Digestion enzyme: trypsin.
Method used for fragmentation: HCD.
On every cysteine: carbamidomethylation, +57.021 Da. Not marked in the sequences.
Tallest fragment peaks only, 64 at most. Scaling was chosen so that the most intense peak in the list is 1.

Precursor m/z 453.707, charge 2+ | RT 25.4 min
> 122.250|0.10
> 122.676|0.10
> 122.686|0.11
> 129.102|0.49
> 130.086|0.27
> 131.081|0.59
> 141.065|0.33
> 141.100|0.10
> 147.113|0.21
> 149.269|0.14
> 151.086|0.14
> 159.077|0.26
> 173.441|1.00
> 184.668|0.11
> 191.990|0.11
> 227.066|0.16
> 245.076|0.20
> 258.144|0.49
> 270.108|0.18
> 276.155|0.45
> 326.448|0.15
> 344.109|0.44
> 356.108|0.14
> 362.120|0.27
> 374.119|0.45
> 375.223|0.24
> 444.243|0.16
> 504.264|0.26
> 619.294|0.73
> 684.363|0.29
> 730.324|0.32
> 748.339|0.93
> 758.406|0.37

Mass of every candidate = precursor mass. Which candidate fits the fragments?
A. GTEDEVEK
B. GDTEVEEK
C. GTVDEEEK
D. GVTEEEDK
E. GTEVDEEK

GTEDEVEK, labeled A.

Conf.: 99%
Fragment ions: 748.339 -> y6; 619.294 -> y5; 131.081 -> a2; 258.144 -> y2-H2O; 129.102 -> y1-H2O; 276.155 -> y2; 374.119 -> int EDE; 141.065 -> b2-H2O; 730.324 -> y6-H2O; 130.086 -> y1-NH3; 504.264 -> y4; 159.077 -> b2; 375.223 -> y3; 147.113 -> y1; 245.076 -> int ED; 270.108 -> b3-H2O; 227.066 -> int ED-H2O; 356.108 -> int EDE-H2O